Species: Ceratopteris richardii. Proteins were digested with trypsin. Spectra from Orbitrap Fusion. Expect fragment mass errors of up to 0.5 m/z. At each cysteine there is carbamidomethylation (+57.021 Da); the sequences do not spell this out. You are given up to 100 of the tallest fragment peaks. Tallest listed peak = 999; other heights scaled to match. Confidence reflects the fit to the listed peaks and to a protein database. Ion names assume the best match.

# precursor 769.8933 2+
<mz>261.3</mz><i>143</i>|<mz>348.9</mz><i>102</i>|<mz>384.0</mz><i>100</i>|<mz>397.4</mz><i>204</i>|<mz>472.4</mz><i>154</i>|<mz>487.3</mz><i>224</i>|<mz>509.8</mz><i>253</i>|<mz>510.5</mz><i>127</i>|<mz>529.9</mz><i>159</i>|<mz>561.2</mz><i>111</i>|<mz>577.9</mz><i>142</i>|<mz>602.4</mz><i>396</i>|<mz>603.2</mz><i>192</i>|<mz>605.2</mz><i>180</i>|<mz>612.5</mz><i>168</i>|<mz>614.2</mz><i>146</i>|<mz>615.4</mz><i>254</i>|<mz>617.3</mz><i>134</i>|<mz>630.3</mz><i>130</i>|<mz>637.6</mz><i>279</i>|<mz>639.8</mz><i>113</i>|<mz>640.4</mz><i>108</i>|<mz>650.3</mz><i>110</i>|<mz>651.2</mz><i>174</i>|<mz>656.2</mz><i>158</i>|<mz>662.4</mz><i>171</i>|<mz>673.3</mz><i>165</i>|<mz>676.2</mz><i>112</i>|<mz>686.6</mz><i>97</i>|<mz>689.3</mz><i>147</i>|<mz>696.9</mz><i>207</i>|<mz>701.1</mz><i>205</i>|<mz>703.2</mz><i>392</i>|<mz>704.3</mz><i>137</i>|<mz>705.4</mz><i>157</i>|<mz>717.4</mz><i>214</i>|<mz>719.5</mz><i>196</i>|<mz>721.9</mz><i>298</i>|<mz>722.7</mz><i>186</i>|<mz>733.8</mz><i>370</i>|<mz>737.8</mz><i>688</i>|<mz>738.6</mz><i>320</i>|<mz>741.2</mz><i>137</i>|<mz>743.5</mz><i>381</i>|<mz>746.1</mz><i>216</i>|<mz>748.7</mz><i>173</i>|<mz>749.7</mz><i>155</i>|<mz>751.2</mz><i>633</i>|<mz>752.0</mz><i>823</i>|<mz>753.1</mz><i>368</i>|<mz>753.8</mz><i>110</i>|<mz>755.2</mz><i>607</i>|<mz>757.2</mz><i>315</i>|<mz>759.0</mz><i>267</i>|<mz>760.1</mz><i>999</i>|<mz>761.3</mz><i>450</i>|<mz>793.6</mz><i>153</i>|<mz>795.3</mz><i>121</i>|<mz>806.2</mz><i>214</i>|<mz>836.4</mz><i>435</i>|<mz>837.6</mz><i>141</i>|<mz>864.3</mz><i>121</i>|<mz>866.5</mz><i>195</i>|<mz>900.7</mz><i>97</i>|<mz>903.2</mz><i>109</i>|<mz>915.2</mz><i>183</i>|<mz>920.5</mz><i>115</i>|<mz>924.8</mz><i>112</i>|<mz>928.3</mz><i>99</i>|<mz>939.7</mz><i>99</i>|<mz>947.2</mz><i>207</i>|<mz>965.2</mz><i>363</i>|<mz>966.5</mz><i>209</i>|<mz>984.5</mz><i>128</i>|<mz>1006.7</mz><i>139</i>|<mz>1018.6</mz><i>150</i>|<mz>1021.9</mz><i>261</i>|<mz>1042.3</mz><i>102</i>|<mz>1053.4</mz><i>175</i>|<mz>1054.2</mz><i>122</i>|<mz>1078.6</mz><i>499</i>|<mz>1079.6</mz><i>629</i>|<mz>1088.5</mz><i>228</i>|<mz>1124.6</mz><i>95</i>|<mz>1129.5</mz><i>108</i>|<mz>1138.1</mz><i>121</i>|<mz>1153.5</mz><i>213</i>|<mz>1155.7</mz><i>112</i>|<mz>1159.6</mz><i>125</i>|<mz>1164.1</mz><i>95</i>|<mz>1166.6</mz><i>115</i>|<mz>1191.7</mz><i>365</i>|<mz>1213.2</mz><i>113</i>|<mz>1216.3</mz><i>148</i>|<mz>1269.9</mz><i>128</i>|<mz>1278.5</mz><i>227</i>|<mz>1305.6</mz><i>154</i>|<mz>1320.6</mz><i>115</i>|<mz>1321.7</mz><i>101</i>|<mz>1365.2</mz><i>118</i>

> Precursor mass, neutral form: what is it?
Multiplying (m/z − 1.00728) by 2 gives a neutral mass of 1537.772 Da.

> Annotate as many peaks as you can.
y4 487.3
y5 602.4
y5 M+1 603.2
y6 673.3
b6 703.2
b6 M+1 704.3
parent-H2O++ 761.3
y7 836.4
y7 M+1 837.6
y9 1078.6
y10 1191.7
y11 1320.6
y11 M+1 1321.7

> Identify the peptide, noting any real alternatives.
{"M(+15.99)AEILEYADLLNK": "confident, 99%"}

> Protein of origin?
Oxysterol-binding protein (KP509_37G055300, A0A8T2Q982), residues 104 to 116 (not unique: other genes encoding it, 1).

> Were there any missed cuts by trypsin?
Zero.

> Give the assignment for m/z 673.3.
m/z 673.3 = y6; the last 6 residues (ADLLNK), charge 1+.